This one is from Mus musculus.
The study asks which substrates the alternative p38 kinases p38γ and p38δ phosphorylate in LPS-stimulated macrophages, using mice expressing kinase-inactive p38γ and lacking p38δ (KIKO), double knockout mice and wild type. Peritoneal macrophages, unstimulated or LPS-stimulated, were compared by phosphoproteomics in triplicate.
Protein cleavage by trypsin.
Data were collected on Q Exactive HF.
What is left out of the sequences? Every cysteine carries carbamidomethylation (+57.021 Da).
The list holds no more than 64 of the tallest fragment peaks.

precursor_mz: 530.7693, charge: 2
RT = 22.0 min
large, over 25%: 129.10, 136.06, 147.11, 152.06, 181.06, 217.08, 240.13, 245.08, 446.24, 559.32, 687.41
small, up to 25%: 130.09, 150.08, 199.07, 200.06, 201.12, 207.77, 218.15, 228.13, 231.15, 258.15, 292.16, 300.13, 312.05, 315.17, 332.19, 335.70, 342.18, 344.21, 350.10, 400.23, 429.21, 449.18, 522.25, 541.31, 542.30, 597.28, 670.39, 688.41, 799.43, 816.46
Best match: DEEKLNNAK (near certain, 99%)
Formula: C43H73N13O18 | Theoretical neutral mass: 1059.5197 Da | Error: +4.1 ppm | Bonds covered: 7 of 8 | Precursor neutral mass: 1059.524 Da | Order not fixed by the main ion series: D1-E2
Fragment annotation: 129.10 y1-H2O+, 130.09 y1-NH3+, 147.11 y1+, 201.12 y2-NH3+, 217.08 a2+, 218.15 y2+, 228.13 internal-LN, 240.13 internal-EK-H2O, 245.08 b2+, 258.15 internal-EK, 300.13 internal-NNA, 315.17 y3-NH3+, 332.19 y3+, 335.70 y6-NH3++, 342.18 internal-LNN, 344.21 y6++, 429.21 y4-NH3+, 446.24 y4+, 522.25 precursor-NH3++, 542.30 y5-NH3+, 559.32 y5+, 597.28 b5-H2O+, 670.39 y6-NH3+, 687.41 y6+, 799.43 y7-NH3+, 816.46 y7+